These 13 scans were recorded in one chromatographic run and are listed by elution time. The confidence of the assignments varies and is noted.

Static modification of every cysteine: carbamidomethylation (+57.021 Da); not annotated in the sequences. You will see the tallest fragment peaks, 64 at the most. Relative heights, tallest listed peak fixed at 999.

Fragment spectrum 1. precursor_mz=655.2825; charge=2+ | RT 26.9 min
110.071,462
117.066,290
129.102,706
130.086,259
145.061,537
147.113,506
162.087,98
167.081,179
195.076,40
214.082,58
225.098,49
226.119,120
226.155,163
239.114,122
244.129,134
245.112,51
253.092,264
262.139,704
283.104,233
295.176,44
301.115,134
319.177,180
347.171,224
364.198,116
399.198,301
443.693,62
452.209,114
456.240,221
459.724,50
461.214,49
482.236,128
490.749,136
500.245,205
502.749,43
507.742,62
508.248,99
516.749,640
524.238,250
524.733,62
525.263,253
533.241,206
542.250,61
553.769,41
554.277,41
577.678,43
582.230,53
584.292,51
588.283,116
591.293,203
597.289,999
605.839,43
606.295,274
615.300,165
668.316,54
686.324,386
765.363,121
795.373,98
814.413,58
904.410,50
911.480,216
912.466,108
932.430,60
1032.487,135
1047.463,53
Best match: SGSS[Phospho]PKWTHDK [0.95]
Peak assignments: imm. H 110.071, a(2) 117.066, y(1)-H2O 129.102, y(1)-NH3 130.086, b(2) 145.061, y(1) 147.113, b(3)-H2O 214.082, internal-HD-CO 225.098, internal-PK 226.155, internal-TH 239.114, y(2)-H2O 244.129, y(2)-NH3 245.112, internal-HD 253.092, y(2) 262.139, b(4)-H3PO4 301.115, y(3) 399.198, y(7)++ 456.240, y(4)-H2O 482.236, y(8)-H3PO4++ 490.749, y(4) 500.245, b(10)-H3PO4++ 533.241, b(10)++ 582.230, p-H3PO4++ 606.295, y(5)-H2O 668.316, y(5) 686.324, internal-PKWTHD 765.363, y(6) 814.413, y(7) 911.480

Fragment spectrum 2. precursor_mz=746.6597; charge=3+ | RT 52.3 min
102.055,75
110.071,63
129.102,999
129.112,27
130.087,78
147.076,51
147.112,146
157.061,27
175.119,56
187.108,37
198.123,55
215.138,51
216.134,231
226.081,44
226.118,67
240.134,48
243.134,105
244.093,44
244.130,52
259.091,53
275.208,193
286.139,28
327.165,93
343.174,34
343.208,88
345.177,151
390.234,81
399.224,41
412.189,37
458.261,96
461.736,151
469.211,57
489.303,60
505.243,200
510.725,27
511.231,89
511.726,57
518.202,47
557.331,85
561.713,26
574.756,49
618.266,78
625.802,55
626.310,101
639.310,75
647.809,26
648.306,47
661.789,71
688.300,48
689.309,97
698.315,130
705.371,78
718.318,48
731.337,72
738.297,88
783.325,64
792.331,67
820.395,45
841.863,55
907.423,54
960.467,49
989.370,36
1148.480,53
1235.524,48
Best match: SKELVSSSSSGS[Phospho]DSDSEVDKK [0.75]; or SKELVSSSSS[Phospho]GSDSDSEVDKK [0.15]; or SKELVSSSSSGSDS[Phospho]DSEVDKK [0.05]
Too few site-determining ions to place the modification firmly.
Peak assignments (first sequence): imm. E 102.055, y(1)-H2O 129.102, y(1)-NH3 130.087, y(1) 147.112, y(3)-NH3++ 187.108, b(2)-H2O 198.123, b(2) 216.134, y(2) 275.208, b(3)-H2O 327.165, b(3) 345.177, y(3) 390.234, b(4) 458.261, y(4) 489.303, y(9)++ 511.726, b(5) 557.331, y(11)-H3PO4++ 574.756, y(12)-H3PO4++ 618.266, y(13)-H3PO4++ 661.789, y(6) 705.371, b(15)-H3PO4++ 718.318, y(16)-H3PO4++ 792.331, y(7) 820.395, y(17)-H3PO4++ 841.863, y(8) 907.423, y(12)-H3PO4 1235.524

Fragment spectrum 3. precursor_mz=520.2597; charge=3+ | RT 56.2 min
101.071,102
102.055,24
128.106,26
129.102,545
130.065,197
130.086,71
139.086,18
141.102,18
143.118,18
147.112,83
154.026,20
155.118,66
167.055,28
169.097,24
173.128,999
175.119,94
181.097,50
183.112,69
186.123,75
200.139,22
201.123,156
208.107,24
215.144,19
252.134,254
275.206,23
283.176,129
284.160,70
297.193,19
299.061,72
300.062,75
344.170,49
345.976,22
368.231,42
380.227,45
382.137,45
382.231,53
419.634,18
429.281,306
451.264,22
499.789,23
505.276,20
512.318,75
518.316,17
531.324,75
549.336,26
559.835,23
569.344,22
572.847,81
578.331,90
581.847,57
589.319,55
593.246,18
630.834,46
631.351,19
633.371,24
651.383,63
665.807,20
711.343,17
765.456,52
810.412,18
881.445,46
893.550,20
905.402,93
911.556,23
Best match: TVT[Phospho]PAKAVTT[Phospho]PGKK [0.95]
Peak assignments: y(1)-H2O 129.102, y(1)-NH3 130.086, internal-PA-CO 141.102, y(1) 147.112, internal-PA 169.097, a(2) 173.128, b(2)-H2O 183.112, internal-GK 186.123, internal-AK 200.139, b(2) 201.123, y(4)++ 215.144, y(2) 275.206, internal-PGK 283.176, b(3)-H3PO4 284.160, internal-PAK 297.193, internal-PAKA 368.231, b(3) 382.137, y(4) 429.281, y(9)++ 505.276, y(5)-H3PO4 512.318, y(11)++ 589.319, y(12)-H3PO4++ 630.834, b(7)-H3PO4 651.383, y(6) 711.343, y(7) 810.412, y(8) 881.445, y(9)-H3PO4 911.556

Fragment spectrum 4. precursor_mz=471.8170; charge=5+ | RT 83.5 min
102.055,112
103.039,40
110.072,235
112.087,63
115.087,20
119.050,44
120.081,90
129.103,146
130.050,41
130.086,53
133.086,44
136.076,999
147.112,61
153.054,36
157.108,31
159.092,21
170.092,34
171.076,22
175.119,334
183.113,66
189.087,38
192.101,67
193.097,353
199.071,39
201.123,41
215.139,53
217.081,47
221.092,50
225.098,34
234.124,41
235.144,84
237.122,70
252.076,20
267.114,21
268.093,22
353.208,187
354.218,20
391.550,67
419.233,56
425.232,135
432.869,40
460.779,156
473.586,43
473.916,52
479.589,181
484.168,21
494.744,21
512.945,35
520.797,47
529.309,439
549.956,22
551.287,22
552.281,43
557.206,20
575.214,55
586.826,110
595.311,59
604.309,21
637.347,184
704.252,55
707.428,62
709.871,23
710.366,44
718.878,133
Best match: GYTS[Phospho]DSEVYTDHGRPGKIHR [0.40]; or GYTSDS[Phospho]EVYTDHGRPGKIHR [0.25]; or GYT[Phospho]SDSEVYTDHGRPGKIHR [0.20]; or other [0.15]
Too few site-determining ions to place the modification firmly.
Peak assignments (first sequence): imm. E 102.055, imm. H 110.072, imm. R-NH3 112.087, imm. Y 136.076, y(1)-H2O 157.108, y(1) 175.119, internal-SE-CO 189.087, a(2) 193.097, internal-SE-H2O 199.071, internal-SE 217.081, b(2) 221.092, y(9)+++ 353.208, y(6)++ 354.218, y(10)+++ 391.550, y(11)+++ 425.232, y(8)++ 460.779, y(12)+++ 479.589, y(9)-NH3++ 520.797, y(9)++ 529.309, y(10)++ 586.826, y(11)++ 637.347, y(6) 707.428, y(12)-H2O++ 709.871, y(12)-NH3++ 710.366, y(12)++ 718.878

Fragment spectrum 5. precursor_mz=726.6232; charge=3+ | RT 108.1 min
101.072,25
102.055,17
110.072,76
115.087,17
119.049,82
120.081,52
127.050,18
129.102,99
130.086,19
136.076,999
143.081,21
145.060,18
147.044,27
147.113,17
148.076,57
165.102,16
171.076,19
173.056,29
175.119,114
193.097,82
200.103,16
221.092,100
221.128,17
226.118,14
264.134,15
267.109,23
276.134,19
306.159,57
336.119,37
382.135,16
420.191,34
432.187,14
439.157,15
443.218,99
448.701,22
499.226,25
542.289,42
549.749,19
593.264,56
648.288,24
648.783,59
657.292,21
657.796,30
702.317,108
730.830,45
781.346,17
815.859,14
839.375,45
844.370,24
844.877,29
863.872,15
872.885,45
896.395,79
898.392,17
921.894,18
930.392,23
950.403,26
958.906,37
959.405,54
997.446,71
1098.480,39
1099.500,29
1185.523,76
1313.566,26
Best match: YGDGGS[Phospho]TFQSTTGHCVHMR [0.95]; or YGDGGST[Phospho]FQSTTGHCVHMR [0.05]
Too few site-determining ions to place the modification firmly.
Peak assignments (first sequence): imm. Q 101.072, imm. H 110.072, imm. F 120.081, imm. Y 136.076, internal-GD-CO 145.060, internal-GD 173.056, y(1) 175.119, a(2) 193.097, b(2) 221.092, internal-FQ 276.134, y(2) 306.159, b(3) 336.119, y(6)++ 420.191, y(3) 443.218, y(7)++ 448.701, y(8)++ 499.226, y(4) 542.289, y(9)++ 549.749, y(10)++ 593.264, y(11)-H2O++ 648.288, y(11)-NH3++ 648.783, y(11)++ 657.292, y(11)++ iso1 657.796, y(5) 702.317, y(12)++ 730.830, y(13)++ 781.346, y(14)-H3PO4++ 815.859, y(6) 839.375, y(15)-H3PO4++ 844.370, y(15)-H3PO4++ iso1 844.877, y(16)-H3PO4++ 872.885, y(7) 896.395, y(17)-H3PO4++ 930.392, y(18)-H3PO4++ 958.906, y(18)-H3PO4++ iso1 959.405, y(8) 997.446, y(9) 1098.480, y(10) 1185.523

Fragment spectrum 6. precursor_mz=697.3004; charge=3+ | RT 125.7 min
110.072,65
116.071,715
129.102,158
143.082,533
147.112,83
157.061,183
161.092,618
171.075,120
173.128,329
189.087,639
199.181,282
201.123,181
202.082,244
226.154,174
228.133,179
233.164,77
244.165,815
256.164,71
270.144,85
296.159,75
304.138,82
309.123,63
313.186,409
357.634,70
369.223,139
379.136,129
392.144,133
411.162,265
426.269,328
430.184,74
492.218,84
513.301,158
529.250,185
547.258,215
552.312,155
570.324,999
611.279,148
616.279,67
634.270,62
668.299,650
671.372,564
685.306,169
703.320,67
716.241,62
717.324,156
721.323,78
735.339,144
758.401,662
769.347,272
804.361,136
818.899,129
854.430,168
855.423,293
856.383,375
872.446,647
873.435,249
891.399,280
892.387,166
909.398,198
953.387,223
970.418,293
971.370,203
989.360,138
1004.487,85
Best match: STPSHGS[Phospho]VSSLNSTGSLS[Phospho]PK [0.60]; or STPS[Phospho]HGSVSSLNSTGSLS[Phospho]PK [0.25]; or STPSHGSVS[Phospho]SLNSTGSLS[Phospho]PK [0.10]
Too few site-determining ions to place the modification firmly.
Peak assignments (first sequence): imm. H 110.072, y(1)-H2O 129.102, y(1) 147.112, a(2) 161.092, b(2)-H2O 171.075, internal-SL-CO 173.128, b(2) 189.087, internal-SL 201.123, internal-NS 202.082, y(2)-H2O 226.154, internal-LN 228.133, y(2) 244.165, y(3)-H3PO4 313.186, y(3) 411.162, y(4)-H3PO4 426.269, b(5)-H2O 492.218, y(5)-H3PO4 513.301, y(6)-H3PO4 570.324, y(5) 611.279, y(6) 668.299, y(7)-H3PO4 671.372, b(7)-H2O 716.241, b(8)-H3PO4 735.339, y(8)-H3PO4 758.401, y(7) 769.347, y(8) 856.383, y(9)-H3PO4 872.446, b(10)-H3PO4 909.398, y(9)-NH3 953.387, y(9) 970.418, b(10)-H2O 989.360

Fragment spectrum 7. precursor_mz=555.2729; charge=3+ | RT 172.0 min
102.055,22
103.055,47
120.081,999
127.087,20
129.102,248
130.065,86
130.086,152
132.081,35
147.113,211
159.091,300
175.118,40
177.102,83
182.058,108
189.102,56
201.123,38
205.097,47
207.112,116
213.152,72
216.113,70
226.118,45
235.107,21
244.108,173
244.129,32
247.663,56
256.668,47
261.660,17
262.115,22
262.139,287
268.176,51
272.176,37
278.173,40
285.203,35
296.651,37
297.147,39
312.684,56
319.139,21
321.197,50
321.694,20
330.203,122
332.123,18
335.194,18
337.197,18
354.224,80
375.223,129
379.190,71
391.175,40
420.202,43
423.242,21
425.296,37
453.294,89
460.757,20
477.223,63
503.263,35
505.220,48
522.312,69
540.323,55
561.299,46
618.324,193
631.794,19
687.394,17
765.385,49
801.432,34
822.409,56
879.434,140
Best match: KRS[Phospho]VSFGGFGWIDK [0.90]; or KRSVS[Phospho]FGGFGWIDK [0.05]
Too few site-determining ions to place the modification firmly.
Peak assignments (first sequence): imm. F 120.081, y(1)-H2O 129.102, y(1)-NH3 130.086, y(1) 147.113, imm. W 159.091, internal-FG-CO 177.102, internal-FG 205.097, internal-SF-CO 207.112, internal-GW-CO 216.113, internal-SF 235.107, internal-GW 244.108, y(2)-H2O 244.129, y(2) 262.139, b(2)-NH3 268.176, b(2) 285.203, internal-GGFG 319.139, b(3)-H3PO4 354.224, y(3) 375.223, internal-FGW 391.175, b(4)-H3PO4 453.294, b(10)-H3PO4++ 503.263, b(5)-H3PO4 540.323, y(4) 561.299, y(5) 618.324, b(6)-H3PO4 687.394, y(6) 765.385, b(8)-H3PO4 801.432, y(7) 822.409, y(8) 879.434

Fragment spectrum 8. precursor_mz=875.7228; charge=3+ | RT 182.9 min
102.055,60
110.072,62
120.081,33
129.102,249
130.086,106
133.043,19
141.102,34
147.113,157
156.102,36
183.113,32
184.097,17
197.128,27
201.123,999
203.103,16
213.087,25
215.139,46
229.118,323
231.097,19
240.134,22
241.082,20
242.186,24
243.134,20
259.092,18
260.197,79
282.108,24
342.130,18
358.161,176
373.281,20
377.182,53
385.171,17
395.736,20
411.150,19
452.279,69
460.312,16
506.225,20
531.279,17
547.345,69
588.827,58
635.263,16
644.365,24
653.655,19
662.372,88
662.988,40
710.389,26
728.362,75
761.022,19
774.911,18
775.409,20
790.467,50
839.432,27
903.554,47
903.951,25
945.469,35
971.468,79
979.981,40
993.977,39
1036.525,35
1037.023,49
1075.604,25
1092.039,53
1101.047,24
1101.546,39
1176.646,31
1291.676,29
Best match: DIEIS[Phospho]T[Phospho]EEEKDTGDLKDSSLLK [0.99]
Peak assignments: imm. E 102.055, y(1)-H2O 129.102, y(1)-NH3 130.086, y(1) 147.113, a(2) 201.123, internal-IE-CO 215.139, b(2) 229.118, internal-EE-CO 231.097, internal-EE-H2O 241.082, y(2)-H2O 242.186, internal-IE 243.134, internal-EE 259.092, y(2) 260.197, b(3) 358.161, y(3) 373.281, y(7)++ 395.736, y(8)++ 452.279, y(4) 460.312, y(5) 547.345, y(11)++ 588.827, y(6)-H2O 644.365, y(6) 662.372, y(13)++ 710.389, y(14)++ 774.911, y(14)++ iso1 775.409, y(7) 790.467, y(15)++ 839.432, y(8) 903.554, y(16)++ 903.951, y(17)-H3PO4++ 945.469, y(10) 1075.604, y(11) 1176.646, y(12) 1291.676

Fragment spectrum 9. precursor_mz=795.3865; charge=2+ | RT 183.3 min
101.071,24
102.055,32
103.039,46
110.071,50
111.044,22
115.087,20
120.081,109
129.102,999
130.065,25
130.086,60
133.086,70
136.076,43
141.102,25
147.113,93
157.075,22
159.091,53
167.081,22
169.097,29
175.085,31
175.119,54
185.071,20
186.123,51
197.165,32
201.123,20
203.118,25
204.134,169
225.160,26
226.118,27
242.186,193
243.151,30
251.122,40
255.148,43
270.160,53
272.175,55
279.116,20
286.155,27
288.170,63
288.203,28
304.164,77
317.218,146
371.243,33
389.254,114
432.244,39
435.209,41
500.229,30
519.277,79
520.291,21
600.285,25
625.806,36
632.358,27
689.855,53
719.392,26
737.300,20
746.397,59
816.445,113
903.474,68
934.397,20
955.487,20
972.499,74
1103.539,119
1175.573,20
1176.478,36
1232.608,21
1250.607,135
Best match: LKFMS[Phospho]SPSLSDLGK [0.90]; or LKFMSS[Phospho]PSLSDLGK [0.10]
Too few site-determining ions to place the modification firmly.
Peak assignments (first sequence): imm. F 120.081, y(1)-H2O 129.102, y(1)-NH3 130.086, y(1) 147.113, y(2)-H2O 186.123, internal-SL 201.123, y(2) 204.134, b(2)-NH3 225.160, b(2) 242.186, internal-FM-CO 251.122, internal-FM 279.116, y(3) 317.218, b(3)-H2O 371.243, b(3) 389.254, y(4) 432.244, y(5) 519.277, b(4) 520.291, y(12)-H3PO4++ 625.806, y(6) 632.358, y(13)-H3PO4++ 689.855, y(7) 719.392, p-H3PO4++ 746.397, y(8) 816.445, y(9) 903.474, y(10)-H3PO4 972.499, y(11)-H3PO4 1103.539, b(11)-H3PO4 1175.573, y(12)-H3PO4 1250.607

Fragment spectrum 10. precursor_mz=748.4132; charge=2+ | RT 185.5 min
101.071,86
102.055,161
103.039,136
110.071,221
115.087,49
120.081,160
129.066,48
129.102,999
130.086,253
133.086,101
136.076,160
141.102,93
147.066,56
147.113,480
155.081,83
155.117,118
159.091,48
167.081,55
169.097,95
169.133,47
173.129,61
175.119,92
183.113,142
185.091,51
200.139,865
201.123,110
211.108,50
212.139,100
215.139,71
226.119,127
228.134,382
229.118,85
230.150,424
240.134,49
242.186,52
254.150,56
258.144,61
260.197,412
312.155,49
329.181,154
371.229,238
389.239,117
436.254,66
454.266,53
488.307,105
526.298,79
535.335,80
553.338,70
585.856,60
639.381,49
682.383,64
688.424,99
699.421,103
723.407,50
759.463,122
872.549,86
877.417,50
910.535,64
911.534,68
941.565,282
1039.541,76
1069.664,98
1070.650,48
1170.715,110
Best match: NITKS[Phospho]LASLVEIK [0.99]
Peak assignments: imm. E 102.055, y(1)-H2O 129.102, y(1)-NH3 130.086, y(1) 147.113, internal-SL-CO 173.129, internal-SL-H2O 183.113, a(2) 200.139, internal-SL 201.123, b(2)-NH3 211.108, internal-TK-H2O 212.139, internal-IT 215.139, b(2) 228.134, internal-VE 229.118, internal-TK 230.150, y(2)-H2O 242.186, y(2) 260.197, b(3)-NH3 312.155, b(3) 329.181, y(3)-H2O 371.229, y(3) 389.239, y(4) 488.307, b(5)-H3PO4 526.298, y(10)-H3PO4++ 535.335, y(11)-H3PO4++ 585.856, b(6)-H3PO4 639.381, y(12)-H2O++ 682.383, y(6) 688.424, p-H3PO4++ 699.421, y(7) 759.463, y(8) 872.549, b(8)-H2O 877.417, b(9)-H3PO4 910.535, b(9)-H3PO4 iso1 911.534, y(9)-H3PO4 941.565, y(9) 1039.541, y(10)-H3PO4 1069.664, y(11)-H3PO4 1170.715

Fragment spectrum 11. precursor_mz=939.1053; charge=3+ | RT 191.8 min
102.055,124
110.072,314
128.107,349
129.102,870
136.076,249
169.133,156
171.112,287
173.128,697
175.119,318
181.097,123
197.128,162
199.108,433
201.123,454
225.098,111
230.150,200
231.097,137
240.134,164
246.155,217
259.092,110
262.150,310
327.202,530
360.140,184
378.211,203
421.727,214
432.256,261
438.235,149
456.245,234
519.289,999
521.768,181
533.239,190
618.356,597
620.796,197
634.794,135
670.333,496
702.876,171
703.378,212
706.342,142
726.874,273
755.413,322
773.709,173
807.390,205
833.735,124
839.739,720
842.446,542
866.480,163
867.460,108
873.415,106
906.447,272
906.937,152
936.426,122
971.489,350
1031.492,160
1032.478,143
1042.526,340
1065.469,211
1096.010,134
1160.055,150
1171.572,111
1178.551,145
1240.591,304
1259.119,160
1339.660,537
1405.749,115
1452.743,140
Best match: VTPTKESYTEEIVS[Phospho]EAESHVSGISR [0.99]
Peak assignments: imm. E 102.055, imm. H 110.072, imm. Y 136.076, internal-GI 171.112, a(2) 173.128, y(1) 175.119, internal-TP-H2O 181.097, internal-TP 199.108, b(2) 201.123, internal-SH 225.098, internal-TK 230.150, internal-TE 231.097, internal-EE 259.092, y(2) 262.150, internal-PTK 327.202, internal-TEE 360.140, y(7)++ 378.211, y(8)++ 421.727, y(4) 432.256, internal-PTKE 456.245, y(5) 519.289, y(10)++ 521.768, y(6) 618.356, y(12)-H3PO4++ 620.796, y(13)-H3PO4++ 670.333, internal-PTKESY 706.342, y(14)-H3PO4++ 726.874, y(7) 755.413, y(8) 842.446, b(8) 906.447, y(9) 971.489, y(19)-H3PO4++ 1031.492, y(10) 1042.526, y(20)-H3PO4++ 1096.010, y(21)-H3PO4++ 1160.055, y(11) 1171.572, y(12)-H3PO4 1240.591, y(13)-H3PO4 1339.660, y(14)-H3PO4 1452.743

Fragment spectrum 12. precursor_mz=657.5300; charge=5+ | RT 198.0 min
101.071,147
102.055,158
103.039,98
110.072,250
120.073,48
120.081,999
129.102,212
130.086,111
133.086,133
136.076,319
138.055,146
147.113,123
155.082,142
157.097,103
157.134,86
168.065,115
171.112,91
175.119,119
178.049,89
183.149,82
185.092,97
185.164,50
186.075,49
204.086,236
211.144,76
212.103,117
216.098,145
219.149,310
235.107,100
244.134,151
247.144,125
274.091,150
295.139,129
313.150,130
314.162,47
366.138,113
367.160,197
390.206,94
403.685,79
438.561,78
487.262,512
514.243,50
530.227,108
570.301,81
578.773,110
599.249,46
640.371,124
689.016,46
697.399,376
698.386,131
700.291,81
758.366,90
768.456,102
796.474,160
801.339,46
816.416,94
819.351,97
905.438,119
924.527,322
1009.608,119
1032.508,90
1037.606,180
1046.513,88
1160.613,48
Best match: RVVLGDGVQLPPGDYSTTPGGTLFSTT[Phospho]PGGTR [0.60]; or RVVLGDGVQLPPGDYSTTPGGTLFS[Phospho]TTPGGTR [0.20]; or RVVLGDGVQLPPGDYSTTPGGTLFST[Phospho]TPGGTR [0.05]; or other [0.15]
Too few site-determining ions to place the modification firmly.
Peak assignments (first sequence): imm. Q 101.071, b(2)-NH3++ 120.081, imm. Y 136.076, y(1) 175.119, internal-PGG 212.103, internal-GGT 216.098, y(5)++ 244.134, internal-TPGG 313.150, internal-PPGD 367.160, y(4) 390.206, y(5) 487.262, internal-PPGDY 530.227, y(6)-H3PO4 570.301, b(6) 640.371, b(7) 697.399, y(8)-H3PO4 758.366, b(8) 796.474, y(9)-H3PO4 905.438, b(9) 924.527, a(10) 1009.608, b(10) 1037.606

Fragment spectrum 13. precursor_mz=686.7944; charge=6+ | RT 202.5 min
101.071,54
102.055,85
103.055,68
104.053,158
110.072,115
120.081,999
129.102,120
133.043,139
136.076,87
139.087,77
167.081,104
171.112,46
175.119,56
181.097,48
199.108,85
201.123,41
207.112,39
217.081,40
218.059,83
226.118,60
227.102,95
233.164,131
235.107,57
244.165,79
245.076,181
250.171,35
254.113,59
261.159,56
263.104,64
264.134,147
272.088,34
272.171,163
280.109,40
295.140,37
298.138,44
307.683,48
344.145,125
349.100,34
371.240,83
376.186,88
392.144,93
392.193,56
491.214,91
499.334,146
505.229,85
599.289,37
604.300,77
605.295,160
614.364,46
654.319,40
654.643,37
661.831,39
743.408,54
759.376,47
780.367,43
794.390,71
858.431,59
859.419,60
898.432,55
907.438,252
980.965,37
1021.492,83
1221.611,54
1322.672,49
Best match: IFDEVMGCFSDS[Phospho]PPQS[Phospho]PTFPEAGHTSLYDEDKVPR [0.60]; or IFDEVMGCFS[Phospho]DSPPQS[Phospho]PTFPEAGHTSLYDEDKVPR [0.15]; or IFDEVMGCFS[Phospho]DS[Phospho]PPQSPTFPEAGHTSLYDEDKVPR [0.10]; or IFDEVMGCFSDS[Phospho]PPQSPT[Phospho]FPEAGHTSLYDEDKVPR [0.10]
Too few site-determining ions to place the modification firmly.
Peak assignments (first sequence): imm. Q 101.071, imm. E 102.055, imm. M 104.053, imm. H 110.072, imm. F 120.081, imm. C(cam) 133.043, imm. Y 136.076, internal-PT-CO 171.112, y(1) 175.119, internal-PT-H2O 181.097, internal-PT 199.108, internal-SL 201.123, internal-FS-CO 207.112, internal-DE-CO 217.081, internal-GC 218.059, internal-PQ 226.118, internal-PE 227.102, a(2) 233.164, internal-FS 235.107, internal-DE 245.076, y(4)++ 250.171, b(2) 261.159, internal-FD 263.104, y(2) 272.171, internal-PEA 298.138, y(5)++ 307.683, internal-DEV 344.145, internal-MGC 349.100, y(3) 371.240, b(3) 376.186, internal-FDE 392.144, internal-FDEV 491.214, y(4) 499.334, b(4) 505.229, b(5) 604.300, y(16)+++ 605.295, y(5) 614.364, y(17)+++ 654.319, y(11)++ 661.831, y(6) 743.408, y(14)++ 794.390, y(7) 858.431, y(16)-H2O++ 898.432, y(16)++ 907.438, y(17)++ 980.965, y(8) 1021.492, y(10) 1221.611, y(11) 1322.672

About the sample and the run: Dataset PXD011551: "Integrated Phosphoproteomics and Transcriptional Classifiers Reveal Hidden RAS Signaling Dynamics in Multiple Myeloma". Sample origin: Homo sapiens. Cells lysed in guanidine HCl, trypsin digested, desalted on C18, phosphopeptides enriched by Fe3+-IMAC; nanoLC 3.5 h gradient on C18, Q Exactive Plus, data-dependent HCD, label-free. Sample details: health: multiple myeloma; strain: AMO-1; extract: phosphopeptide enrichment (Fe3+-IMAC). Protease: trypsin. MS/MS on Q Exactive Plus, fragmentation by HCD.